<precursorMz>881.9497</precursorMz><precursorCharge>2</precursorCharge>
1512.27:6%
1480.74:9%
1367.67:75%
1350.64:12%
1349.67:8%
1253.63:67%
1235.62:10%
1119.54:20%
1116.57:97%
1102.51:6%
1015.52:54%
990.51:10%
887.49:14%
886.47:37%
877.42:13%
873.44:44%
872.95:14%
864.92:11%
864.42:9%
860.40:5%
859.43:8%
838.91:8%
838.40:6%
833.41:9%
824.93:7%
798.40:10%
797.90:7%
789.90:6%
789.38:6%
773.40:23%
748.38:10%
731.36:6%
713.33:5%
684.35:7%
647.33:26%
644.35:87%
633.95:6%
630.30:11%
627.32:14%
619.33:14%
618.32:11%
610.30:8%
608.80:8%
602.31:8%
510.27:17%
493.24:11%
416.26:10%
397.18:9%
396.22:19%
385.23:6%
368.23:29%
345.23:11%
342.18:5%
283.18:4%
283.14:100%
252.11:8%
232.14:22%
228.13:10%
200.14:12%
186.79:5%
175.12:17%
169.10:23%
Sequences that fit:
* PANINHTELEPMAIGR: confident, 99%
PTMs: none
Molecular formula: C75H123N23O24S
Intensity explained: 89%
Observed mass: 1761.885 Da
Termini: one end was not made by the enzyme
Residues the ladder does not order: none
What each peak is:
ion	m/z
b2	169.10
y1	175.12
int NI-CO	200.14
int NI	228.13
y2	232.14
int NH	252.11
b3	283.14
int NIN	342.18
y3	345.23
a4	368.23
b4	396.22
y4	416.26
b5-NH3	493.24
b5	510.27
b11++	608.80
y11-H2O++	618.32
a6	619.33
y11++	627.32
b6-NH3	630.30
y6	644.35
b6	647.33
y12++	684.35
b7	748.38
y7	773.40
y14-NH3++	789.38
y14++	797.90
y14++ 13C	798.40
y15++	833.41
b8-NH3	860.40
precursor-H2O++	872.95
precursor-NH3++	873.44
b8	877.42
y8	886.47
b9	990.51
y9	1015.52
b10-NH3	1102.51
y10	1116.57
b10	1119.54
y11-H2O	1235.62
y11	1253.63
y12-H2O	1349.67
y12-NH3	1350.64
y12	1367.67
y13	1480.74

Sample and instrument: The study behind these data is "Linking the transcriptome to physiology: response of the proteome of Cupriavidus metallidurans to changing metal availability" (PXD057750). Sample: Cupriavidus metallidurans CH34. Sample conditions: medium: Tris-buffered mineral salt medium with sodium gluconate. Protease: trypsin. MS/MS on Orbitrap Exploris 480, fragmentation by HCD.